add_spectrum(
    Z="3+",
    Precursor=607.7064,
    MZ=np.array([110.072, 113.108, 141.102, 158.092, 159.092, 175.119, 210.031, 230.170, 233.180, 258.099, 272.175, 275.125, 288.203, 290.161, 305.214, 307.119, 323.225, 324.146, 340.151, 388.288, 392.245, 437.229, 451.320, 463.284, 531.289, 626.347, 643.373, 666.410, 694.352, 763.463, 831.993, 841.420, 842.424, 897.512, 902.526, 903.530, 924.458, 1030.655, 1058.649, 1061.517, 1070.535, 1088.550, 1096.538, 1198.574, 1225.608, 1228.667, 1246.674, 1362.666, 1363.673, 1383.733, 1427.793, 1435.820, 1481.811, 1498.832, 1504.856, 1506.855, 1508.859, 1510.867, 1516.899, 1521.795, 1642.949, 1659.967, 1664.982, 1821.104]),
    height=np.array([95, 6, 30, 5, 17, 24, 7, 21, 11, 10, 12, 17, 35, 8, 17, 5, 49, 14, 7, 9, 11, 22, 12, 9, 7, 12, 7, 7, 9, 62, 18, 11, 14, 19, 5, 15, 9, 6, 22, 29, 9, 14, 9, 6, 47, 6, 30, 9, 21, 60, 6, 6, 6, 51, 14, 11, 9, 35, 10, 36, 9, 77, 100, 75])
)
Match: [+304.2071]-SAYK[+304.2071]PSQK[+304.2071], 0.90
PTMs: a TMTpro tag on the N-terminus, a TMTpro tag on K4 and a TMTpro tag on K8
Chemical formula: C64[13C]21H140N14[15N]6O22
Precursor mass error: -0.2 ppm
Cleavages seen: 6 of 7
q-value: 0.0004
Stretches of unproven order: S6-Q7
Peaks accounted for:
m/z 305.21: cleaved tag
m/z 392.25: b1
m/z 451.32: y1
m/z 463.28: b2
m/z 626.35: b3
m/z 666.41: y3
m/z 763.46: y4
m/z 1030.66: a4
m/z 1058.65: b4
m/z 1821.10: p

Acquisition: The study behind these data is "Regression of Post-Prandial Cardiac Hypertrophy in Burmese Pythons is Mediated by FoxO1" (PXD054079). Organism: Python bivittatus. Sample conditions: material: heart ventricle tissue; mixed: pooled feeding timepoints (TMT multiplex). The sample was digested using trypsin. Measurements were performed with Q Exactive HF-X as the instrument. Processing: isotope clusters collapsed and converted to charge 1; other peaks left as measured.